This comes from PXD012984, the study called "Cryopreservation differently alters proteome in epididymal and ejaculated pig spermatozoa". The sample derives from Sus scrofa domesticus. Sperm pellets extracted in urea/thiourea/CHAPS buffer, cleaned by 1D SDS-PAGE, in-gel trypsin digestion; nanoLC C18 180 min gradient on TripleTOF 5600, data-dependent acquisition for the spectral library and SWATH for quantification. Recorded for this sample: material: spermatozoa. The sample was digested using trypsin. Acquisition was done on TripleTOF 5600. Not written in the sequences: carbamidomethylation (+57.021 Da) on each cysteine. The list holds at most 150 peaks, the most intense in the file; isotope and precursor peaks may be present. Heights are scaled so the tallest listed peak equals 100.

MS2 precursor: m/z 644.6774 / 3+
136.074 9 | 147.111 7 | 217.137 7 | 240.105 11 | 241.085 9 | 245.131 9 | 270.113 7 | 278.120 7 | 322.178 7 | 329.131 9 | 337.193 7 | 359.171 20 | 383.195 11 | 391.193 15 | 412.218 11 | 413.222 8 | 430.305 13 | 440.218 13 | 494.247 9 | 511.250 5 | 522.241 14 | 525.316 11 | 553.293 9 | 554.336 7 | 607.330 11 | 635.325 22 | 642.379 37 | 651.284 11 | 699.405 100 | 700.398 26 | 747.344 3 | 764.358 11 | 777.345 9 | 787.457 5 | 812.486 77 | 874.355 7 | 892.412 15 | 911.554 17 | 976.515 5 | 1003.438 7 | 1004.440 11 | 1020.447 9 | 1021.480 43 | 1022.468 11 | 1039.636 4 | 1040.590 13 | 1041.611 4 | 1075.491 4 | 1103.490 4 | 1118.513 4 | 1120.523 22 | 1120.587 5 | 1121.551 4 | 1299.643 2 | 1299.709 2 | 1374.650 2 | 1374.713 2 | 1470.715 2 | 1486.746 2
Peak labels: [(147.111, "y1 +K"), (430.305, "y4 +GLI"), (642.379, "y6 +PD"), (699.405, "y7 +G"), (812.486, "y8 +I"), (911.554, "y9 +V"), (1040.590, "y10 +E"), (245.131, "b2 +ML"), (359.171, "b3 +N"), (522.241, "b4 +Y"), (635.325, "b5 +I"), (764.358, "b6 +E"), (892.412, "b7 +Q"), (1021.480, "b8 +E"), (1120.523, "b9 +V"), (747.344, "b6-NH3"), (1003.438, "b8-H2O"), (1004.440, "b8-NH3"), (1103.490, "b9-NH3"), (217.137, "a2"), (391.193, "internal-LNY"), (136.074, "immonium Y")]
Assignment: MLNYIEQEVIGPDGLIK (very strong, 99%)
Chemical formula: C87H142N20O27S | Precursor mass error: +1.5 ppm | Share of listed intensity explained: 64% | Cleavages seen: 12 of 16 | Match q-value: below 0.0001 | Species: Sus scrofa | Precursor neutral mass: 1931.010 Da